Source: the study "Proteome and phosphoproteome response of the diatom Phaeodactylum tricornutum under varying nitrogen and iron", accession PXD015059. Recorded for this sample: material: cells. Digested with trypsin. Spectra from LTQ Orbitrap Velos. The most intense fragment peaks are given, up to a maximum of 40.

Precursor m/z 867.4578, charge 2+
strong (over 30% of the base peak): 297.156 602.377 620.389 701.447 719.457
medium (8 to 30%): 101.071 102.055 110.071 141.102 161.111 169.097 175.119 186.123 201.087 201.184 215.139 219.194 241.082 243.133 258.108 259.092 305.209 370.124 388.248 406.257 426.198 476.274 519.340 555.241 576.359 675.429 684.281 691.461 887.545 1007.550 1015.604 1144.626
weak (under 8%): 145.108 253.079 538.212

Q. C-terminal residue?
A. Alanine, A.

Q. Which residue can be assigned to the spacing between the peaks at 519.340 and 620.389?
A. The match is threonine (T): gap 101.049, residue mass 101.048.

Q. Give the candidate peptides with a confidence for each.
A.
1. [+304.2054]-TLTVPAQEEEIEA | almost certain, 99%

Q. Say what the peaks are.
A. 101.071 -> immonium Q, 102.055 -> immonium E, 141.102 -> internal PA-CO, 169.097 -> internal PA, 201.087 -> y2-H2O, 215.139 -> internal LT, 241.082 -> internal EE-H2O, 243.133 -> internal EI, 258.108 -> internal QE, 259.092 -> internal EE, 297.156 -> internal PAQ, 305.209 -> whole tag, 406.257 -> b1, 426.198 -> internal PAQE, 519.340 -> b2, 555.241 -> internal PAQEE, 602.377 -> b3-H2O, 620.389 -> b3, 684.281 -> internal PAQEEE, 691.461 -> a4, 701.447 -> b4-H2O, 719.457 -> b4, 887.545 -> b6, 1015.604 -> b7

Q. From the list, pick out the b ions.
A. b1, b2, b3, b4, b6 and b7.

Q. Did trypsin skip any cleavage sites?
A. Zero missed sites.

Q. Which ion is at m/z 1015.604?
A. It is b7 at m/z 1015.604: the first 7 residues (TLTVPAQ), charge 1+.